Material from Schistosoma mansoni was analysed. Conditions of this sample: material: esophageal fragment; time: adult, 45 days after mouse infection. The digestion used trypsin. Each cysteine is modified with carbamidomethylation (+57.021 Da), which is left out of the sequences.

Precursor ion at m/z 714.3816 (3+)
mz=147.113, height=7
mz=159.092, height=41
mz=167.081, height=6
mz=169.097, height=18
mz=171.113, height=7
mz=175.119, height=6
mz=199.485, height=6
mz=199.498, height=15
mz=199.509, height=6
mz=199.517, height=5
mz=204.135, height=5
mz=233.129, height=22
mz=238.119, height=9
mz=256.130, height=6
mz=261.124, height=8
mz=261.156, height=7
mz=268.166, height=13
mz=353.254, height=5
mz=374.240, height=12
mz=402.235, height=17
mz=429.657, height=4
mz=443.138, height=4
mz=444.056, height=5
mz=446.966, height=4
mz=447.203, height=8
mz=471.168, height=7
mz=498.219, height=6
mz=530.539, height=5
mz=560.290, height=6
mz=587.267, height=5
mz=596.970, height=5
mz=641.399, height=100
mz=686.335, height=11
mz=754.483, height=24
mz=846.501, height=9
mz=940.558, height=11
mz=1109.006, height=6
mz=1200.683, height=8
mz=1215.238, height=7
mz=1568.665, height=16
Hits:
  VAESDLAPSAPYWLPAVLGGK, 99%
Cleavages seen: 10 of 20
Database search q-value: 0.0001
Neutral mass: 2140.123 Da
Residues whose order the peaks leave open: V1-A2, E3-A7, P8-A10, P11-Y12, P15-V17
Matched peaks: y1 147.113, y2 204.135, y3 261.156, y4 374.240, y7 641.399, y8 754.483, y9 940.558, y11 1200.683, b2 171.113, b7 686.335, int(AP) 169.097, int(PY-28) 233.129, int(APS-18) 238.119, int(APS) 256.130, int(PY) 261.124, int(PAV) 268.166, int(PYW) 447.203, int(PYWL) 560.290, W immonium 159.092